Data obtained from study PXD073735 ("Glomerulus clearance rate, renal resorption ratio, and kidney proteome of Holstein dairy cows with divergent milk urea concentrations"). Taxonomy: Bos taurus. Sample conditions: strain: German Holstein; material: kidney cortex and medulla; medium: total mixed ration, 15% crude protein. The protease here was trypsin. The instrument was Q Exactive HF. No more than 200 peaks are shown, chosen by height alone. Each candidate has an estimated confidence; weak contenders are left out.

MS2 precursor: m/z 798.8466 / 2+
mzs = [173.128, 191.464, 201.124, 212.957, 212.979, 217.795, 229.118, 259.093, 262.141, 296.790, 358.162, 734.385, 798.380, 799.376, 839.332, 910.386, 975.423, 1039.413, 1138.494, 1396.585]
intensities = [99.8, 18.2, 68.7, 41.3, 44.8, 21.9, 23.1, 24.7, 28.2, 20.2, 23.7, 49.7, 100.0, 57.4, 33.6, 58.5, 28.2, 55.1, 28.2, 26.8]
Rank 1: TVEEVEAC(pam)M(ox)AGQDK
Conf.: fairly high
Alternative assignments: none in contention
Elemental formula: C63H105N17O27S2
Theoretical neutral mass: 1595.6807 Da
Explained intensity: 59%
Backbone bonds with an ion: 6 of 13
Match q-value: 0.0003
Protein match: Xaa-Pro dipeptidase (PEPD, A0AAA9U062)
Measured neutral mass: 1595.679 Da
Order not fixed by the main ion series: T1-V2, C8-Q12, D13-K14
Peak identities:
y2	262.141
y7	839.332
y8	910.386
y9	1039.413
y10	1138.494
y12	1396.585
b2	201.124
y9-CH4SO	975.423
a2	173.128
int. VE	229.118
int. EE	259.093
int. VEE	358.162